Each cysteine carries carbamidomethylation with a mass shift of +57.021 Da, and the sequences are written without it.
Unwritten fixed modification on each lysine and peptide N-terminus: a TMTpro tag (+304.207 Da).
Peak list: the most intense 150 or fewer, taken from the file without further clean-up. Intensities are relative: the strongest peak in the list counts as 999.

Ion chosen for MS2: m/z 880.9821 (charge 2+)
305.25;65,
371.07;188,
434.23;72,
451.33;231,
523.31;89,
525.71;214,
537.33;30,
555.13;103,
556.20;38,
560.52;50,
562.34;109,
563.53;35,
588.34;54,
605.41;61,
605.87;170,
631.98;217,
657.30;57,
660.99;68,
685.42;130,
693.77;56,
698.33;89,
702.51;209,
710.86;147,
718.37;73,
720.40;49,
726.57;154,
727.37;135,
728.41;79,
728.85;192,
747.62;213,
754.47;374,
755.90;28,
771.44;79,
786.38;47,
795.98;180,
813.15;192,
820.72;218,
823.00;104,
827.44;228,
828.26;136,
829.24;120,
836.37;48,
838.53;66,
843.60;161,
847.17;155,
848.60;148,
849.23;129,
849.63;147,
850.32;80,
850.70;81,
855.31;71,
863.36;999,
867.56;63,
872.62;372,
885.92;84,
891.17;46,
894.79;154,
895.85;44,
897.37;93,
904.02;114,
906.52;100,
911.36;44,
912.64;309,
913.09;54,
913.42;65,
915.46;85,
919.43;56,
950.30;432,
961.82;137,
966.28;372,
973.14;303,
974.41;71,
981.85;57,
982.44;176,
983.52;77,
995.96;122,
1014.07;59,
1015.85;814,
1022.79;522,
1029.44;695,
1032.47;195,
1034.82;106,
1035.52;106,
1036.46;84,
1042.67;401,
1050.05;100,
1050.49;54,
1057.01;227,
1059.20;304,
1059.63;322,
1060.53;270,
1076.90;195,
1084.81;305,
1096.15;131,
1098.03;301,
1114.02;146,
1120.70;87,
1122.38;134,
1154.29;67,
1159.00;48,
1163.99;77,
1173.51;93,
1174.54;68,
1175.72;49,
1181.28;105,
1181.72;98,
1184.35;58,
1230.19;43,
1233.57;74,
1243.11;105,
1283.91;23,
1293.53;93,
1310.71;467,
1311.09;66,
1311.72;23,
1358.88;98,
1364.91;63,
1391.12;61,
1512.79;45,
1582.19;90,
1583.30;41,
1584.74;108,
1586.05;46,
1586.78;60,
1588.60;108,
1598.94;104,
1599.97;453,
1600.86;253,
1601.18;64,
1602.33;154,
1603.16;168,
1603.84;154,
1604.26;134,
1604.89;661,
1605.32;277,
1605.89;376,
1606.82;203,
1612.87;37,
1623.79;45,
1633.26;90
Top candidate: PWNFGQFEK
Confidence: 0.90
Chemical formula: C72[13C]14H123N15[15N]4O20 | Error: -2.6 ppm | Matched intensity: 11% | Observed mass: 1759.950 Da | Order not shown by the fragments: P1-W2, Q6-F7
Explained peaks:
y1: 451.33
a2: 560.52
b2: 588.34
b3-NH3: 685.42
b3: 702.51
y4-NH3: 838.53
b5: 906.52
y5: 912.64
y6: 1059.63
y6 M+1: 1060.53
b7: 1181.72
b8: 1310.71

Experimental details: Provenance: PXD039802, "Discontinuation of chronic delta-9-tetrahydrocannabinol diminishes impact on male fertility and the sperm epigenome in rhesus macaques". Taxonomy: Macaca mulatta. Experimental condition: run type: fraction series; material: seminal fluid; mixed conditions: pre-THC, moderate THC, heavy THC and post-discontinuation samples plus pooled reference. Digested with trypsin. The instrument used was Orbitrap Fusion. Low-resolution MS/MS; allow 0.5 m/z on fragment masses.